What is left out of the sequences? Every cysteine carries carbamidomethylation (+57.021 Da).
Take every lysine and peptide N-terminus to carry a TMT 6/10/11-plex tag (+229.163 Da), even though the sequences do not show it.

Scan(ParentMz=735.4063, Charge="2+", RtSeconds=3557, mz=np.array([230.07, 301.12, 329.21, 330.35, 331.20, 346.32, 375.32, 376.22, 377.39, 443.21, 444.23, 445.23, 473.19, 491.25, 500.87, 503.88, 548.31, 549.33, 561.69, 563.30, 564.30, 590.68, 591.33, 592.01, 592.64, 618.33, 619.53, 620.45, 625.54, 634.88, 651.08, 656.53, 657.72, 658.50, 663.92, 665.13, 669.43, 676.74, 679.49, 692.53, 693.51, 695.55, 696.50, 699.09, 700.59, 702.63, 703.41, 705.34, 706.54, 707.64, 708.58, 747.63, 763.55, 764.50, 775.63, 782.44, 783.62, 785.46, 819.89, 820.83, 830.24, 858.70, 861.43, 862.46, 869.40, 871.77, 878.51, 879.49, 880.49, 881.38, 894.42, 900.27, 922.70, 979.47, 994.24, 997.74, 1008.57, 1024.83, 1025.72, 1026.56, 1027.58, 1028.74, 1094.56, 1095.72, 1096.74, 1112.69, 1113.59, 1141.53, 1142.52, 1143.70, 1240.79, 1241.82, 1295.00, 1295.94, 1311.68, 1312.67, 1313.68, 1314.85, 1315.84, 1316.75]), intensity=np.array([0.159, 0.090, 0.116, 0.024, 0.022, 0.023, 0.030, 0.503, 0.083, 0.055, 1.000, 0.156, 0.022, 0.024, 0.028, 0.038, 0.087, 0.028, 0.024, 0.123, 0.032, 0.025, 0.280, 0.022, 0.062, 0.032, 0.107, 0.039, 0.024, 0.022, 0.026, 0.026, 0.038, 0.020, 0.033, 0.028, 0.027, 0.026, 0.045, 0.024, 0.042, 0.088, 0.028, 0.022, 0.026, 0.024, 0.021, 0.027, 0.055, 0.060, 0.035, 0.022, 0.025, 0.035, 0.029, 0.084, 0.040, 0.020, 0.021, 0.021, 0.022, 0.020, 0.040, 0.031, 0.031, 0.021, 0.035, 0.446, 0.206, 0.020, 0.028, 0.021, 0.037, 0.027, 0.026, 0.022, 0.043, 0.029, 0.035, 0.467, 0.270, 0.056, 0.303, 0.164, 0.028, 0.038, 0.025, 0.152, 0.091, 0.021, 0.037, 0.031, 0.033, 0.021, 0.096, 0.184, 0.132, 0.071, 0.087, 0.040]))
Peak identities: 301.12 -> a1, 329.21 -> b1, 376.22 -> y1, 377.39 -> y1 13C, 444.23 -> b2, 445.23 -> b2 13C, 491.25 -> y2, 548.31 -> y3, 549.33 -> y3 13C, 563.30 -> a3, 591.33 -> b3, 695.55 -> y4, 696.50 -> y4 13C, 764.50 -> y5-H2O, 782.44 -> y5, 783.62 -> y5 13C, 861.43 -> y6-H2O, 879.49 -> y6, 880.49 -> y6 13C, 979.47 -> b7, 1008.57 -> y7-H2O, 1026.56 -> y7, 1027.58 -> y7 13C, 1094.56 -> b8, 1095.72 -> b8 13C, 1141.53 -> y8, 1142.52 -> y8 13C
Best match: VDFPSFGDK, 99%
PTMs: only the fixed ones; Monoisotopic mass: 1468.7968 Da; Precursor mass error: +0.9 ppm; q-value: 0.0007; Species: Pelagomonas calceolata; Order not shown by the fragments: none

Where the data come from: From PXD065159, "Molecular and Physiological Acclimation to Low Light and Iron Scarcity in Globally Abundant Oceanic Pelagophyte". Taxon: Pelagomonas calceolata. Recorded for this sample: strain: CCMP1756; material: cells; medium: Aquil synthetic seawater; mixed conditions: iron replete, deplete and resupply at high and low light, day and night, plus pooled reference; fraction: 3. The proteins underwent trypsin digestion. Instrument: LTQ Orbitrap Velos, CID. Fragment m/z values are accurate only to about 0.5.